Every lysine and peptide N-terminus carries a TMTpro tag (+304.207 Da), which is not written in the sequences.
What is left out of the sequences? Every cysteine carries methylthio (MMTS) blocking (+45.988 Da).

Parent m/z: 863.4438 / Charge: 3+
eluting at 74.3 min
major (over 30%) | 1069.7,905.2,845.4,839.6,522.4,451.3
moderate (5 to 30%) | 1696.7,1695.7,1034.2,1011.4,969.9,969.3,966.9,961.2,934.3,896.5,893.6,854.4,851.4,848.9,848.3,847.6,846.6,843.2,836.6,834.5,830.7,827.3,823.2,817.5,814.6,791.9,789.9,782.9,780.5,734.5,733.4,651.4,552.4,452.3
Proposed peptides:
1. EEVAYDPEDETILEEAK: 0.99
Modifications: only the fixed ones; Share of listed intensity explained: 71%; Bond coverage: 9 of 16; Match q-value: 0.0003; Protein match: Death-inducer obliterator 1 (DIDO1, Q9BTC0)
Assigned peaks: 451.3 -> y1+; 452.3 -> y1+ 13C; 522.4 -> y2+; 651.4 -> y3+; 733.4 -> b4+; 780.5 -> y4+; 782.9 -> b11-H2O++; 789.9 -> y11++; 791.9 -> b11++; 839.6 -> b12-H2O++; 848.3 -> b12++; 893.6 -> y5+; 896.5 -> b5+; 905.2 -> b13++; 969.3 -> b14++; 1011.4 -> b6+; 1034.2 -> b15++; 1069.7 -> b16++; 1695.7 -> b12+; 1696.7 -> b12+ 13C

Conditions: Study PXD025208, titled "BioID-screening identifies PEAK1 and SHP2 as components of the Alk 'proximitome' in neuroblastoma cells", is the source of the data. Source organism: Homo sapiens. The sample: strain: neuroblastoma cell line expressing inducible ALK-BirA*; material: cells; extract: streptavidin pull-down of biotinylated proteins. Proteins were proteolysed with trypsin. Instrument: Orbitrap Fusion Lumos; fragmentation: CID. Fragments were measured at unit resolution, so match them within 0.5 m/z.